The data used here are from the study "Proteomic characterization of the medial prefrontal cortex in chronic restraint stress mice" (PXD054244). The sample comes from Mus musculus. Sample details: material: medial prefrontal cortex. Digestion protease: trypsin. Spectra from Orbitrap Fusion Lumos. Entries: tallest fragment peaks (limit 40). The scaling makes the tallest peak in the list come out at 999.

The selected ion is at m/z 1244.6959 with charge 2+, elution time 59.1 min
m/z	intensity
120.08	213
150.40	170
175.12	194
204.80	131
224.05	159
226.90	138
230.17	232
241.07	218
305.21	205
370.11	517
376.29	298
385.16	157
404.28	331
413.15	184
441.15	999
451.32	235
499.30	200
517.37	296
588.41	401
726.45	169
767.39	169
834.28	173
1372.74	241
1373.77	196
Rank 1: [TMTpro]-VLALGNEDGSIEIFQVPNLR 90%
Modifications: a TMTpro tag on the N-terminus
Chemical formula: C105[13C]7H183N27[15N]2O34
Calculated monoisotopic mass: 2487.3658 Da
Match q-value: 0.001
Residues the ladder does not order: L4-I11, E12-V16, P17-L19
Peak annotations:
588.41	b(3)
404.28	b(1)
376.29	a(1)
517.37	b(2)
120.08	immonium F
305.21	tag ion
499.30	y(4)
1373.77	b(11)
175.12	y(1)